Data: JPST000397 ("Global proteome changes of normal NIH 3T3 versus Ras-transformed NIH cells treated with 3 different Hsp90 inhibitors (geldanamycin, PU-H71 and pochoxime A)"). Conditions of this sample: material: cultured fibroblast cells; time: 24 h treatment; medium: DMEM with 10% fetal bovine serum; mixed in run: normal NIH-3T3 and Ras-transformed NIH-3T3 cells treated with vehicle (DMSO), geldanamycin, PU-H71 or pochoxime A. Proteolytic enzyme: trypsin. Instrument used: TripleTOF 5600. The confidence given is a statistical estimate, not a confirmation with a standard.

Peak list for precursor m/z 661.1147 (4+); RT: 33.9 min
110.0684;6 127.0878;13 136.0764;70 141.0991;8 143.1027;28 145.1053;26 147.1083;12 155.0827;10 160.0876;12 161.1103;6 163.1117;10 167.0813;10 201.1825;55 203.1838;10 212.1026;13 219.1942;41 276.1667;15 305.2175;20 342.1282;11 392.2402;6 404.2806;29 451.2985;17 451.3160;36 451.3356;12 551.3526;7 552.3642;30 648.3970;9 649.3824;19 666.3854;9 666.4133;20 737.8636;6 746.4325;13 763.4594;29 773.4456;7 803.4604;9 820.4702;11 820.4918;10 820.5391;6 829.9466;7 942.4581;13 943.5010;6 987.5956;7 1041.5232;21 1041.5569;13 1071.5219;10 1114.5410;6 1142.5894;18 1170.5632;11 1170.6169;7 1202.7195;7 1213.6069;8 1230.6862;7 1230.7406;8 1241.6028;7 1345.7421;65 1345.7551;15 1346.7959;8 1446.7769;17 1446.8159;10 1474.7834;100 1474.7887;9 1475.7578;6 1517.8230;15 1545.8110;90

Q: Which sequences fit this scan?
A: (+304.21)-VFLRPSPEDEAIYGPNTK(+304.21) (secure)

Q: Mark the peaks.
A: 127.0878 int(GP-CO) | 136.0764 immonium Y | 155.0827 int(GP) | 212.1026 int(PN) | 342.1282 int(PED) | 404.2806 b1 | 451.3160 y1 | 551.3526 b2 | 552.3642 y2 | 648.3970 y3-H2O | 649.3824 y3-NH3 | 666.4133 y3 | 746.4325 y4-NH3 | 763.4594 y4 | 803.4604 y5-NH3 | 820.4918 y5 | 820.5391 b4 | 829.9466 b12 2+ | 987.5956 b6-NH3 | 1345.7421 b9 | 1474.7834 b10 | 1517.8230 a11 | 1545.8110 b11

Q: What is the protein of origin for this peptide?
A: Tight junction protein 2 (Tjp2, Q9Z0U1), residues 474 to 491.